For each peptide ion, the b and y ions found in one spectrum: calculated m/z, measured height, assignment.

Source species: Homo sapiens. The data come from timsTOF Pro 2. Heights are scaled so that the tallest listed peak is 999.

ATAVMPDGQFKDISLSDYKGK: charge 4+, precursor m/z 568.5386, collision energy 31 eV
244.1292	301 "b3"
332.2292	417 "y3"
343.1976	873 "b4"
495.2926	296 "y4"
563.2930	238 "y10++"
610.3195	369 "y5"
627.3405	325 "y11++"
697.3515	165 "y6"
793.4147	446 "y14++"
810.4356	340 "y7"
850.9282	286 "y15++"
897.4677	422 "y8"
899.4545	999 "y16++"
964.9747	315 "y17++"
1010.5517	325 "y9"
1014.5090	228 "y18++"
1125.5786	87 "y10"

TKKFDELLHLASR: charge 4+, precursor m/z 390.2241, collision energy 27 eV
333.1881	567 "y3"
348.7112	506 "y6++"
446.2722	682 "y4"
469.7745	513 "y8++"
488.2791	378 "b8++"
583.3311	547 "y5"
620.3402	452 "b5"
696.4152	999 "y6"
749.3828	371 "b6"
809.4992	74 "y7"
862.4669	135 "b7"
938.5418	540 "y8"
1053.5687	122 "y9"

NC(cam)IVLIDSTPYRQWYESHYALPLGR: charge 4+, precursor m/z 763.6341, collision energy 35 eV
275.0808	371 "b2"
388.1649	963 "b3"
442.2773	772 "y4"
463.7640	365 "y8++"
487.2333	168 "b4"
507.2800	568 "y9++"
555.3613	155 "y5"
571.8013	856 "y10++"
600.3174	317 "b5"
626.3984	736 "y6"
653.3329	508 "y11++"
713.4014	425 "b6"
789.4617	999 "y7"
888.4525	520 "y14++"
926.5207	413 "y8"
969.9841	467 "y15++"
1013.5527	54 "y9"
1018.5105	305 "y16++"
1063.5043	245 "b17++"
1112.5503	299 "y18++"
1113.5609	299 "b10"
1170.0638	467 "y19++"
1213.5653	335 "b19++"
1226.6058	712 "y20++"
1283.1478	407 "y21++"